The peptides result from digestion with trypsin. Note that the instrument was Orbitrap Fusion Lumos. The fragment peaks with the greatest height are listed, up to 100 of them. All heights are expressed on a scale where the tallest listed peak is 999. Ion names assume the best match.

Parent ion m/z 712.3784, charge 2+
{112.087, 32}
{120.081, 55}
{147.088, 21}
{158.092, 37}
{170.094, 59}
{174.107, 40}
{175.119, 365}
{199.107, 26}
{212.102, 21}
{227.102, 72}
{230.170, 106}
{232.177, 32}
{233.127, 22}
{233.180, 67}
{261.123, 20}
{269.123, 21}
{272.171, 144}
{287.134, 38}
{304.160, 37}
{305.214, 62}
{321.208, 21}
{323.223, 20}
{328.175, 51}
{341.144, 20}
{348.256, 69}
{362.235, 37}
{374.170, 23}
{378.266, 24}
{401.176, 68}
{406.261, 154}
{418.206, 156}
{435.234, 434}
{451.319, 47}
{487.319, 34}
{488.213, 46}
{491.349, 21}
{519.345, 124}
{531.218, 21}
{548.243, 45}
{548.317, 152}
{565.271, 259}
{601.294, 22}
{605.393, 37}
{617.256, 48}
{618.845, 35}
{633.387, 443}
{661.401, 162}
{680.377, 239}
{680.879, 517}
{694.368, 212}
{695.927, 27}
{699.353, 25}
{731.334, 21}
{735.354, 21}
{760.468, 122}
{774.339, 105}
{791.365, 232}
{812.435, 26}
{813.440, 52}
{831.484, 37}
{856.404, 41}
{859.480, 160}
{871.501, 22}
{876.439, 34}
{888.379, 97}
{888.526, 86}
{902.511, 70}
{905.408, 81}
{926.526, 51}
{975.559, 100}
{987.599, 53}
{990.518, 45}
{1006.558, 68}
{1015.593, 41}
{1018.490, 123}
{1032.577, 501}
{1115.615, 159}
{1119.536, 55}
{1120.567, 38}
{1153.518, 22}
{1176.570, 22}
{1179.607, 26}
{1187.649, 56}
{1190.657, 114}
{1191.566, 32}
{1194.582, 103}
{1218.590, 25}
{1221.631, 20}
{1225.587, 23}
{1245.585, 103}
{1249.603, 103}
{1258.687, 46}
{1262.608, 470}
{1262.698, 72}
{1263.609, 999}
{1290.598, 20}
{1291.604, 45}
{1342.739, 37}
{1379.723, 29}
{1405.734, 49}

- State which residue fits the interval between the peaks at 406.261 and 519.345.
  A residue mass of 113.084, that of leucine or isoleucine (L/I), matches the observed gap of 113.084.

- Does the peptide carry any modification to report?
  Yes, it has a TMTpro tag on the N-terminus.

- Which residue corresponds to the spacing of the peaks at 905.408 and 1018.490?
  The gap amounts to 113.082; the matching residue is leucine or isoleucine (L/I) at residue mass 113.084.

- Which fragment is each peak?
  112.087: imm. R-NH3, 120.081: imm. F, 158.092: y1-NH3, 175.119: y1, 287.134: y2-NH3, 304.160: y2, 305.214: whole tag, 341.144: int NPE, 374.170: int PEF, 378.266: a1, 401.176: y3-NH3, 406.261: b1, 418.206: y3, 488.213: int NPEF, 491.349: a2, 519.345: b2, 548.243: y4-NH3, 565.271: y4, 605.393: a3, 617.256: int PEFNE, 633.387: b3, 774.339: y6-NH3, 791.365: y6, 831.484: a5, 859.480: b5, 888.379: y7-NH3, 905.408: y7, 1006.558: b6, 1018.490: y8

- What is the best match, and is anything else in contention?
    [+304.2071]-TLNPEFNER [confident]

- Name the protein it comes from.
  Extended synaptotagmin-1 (Esyt1, Q3U7R1), residues 1020 to 1028.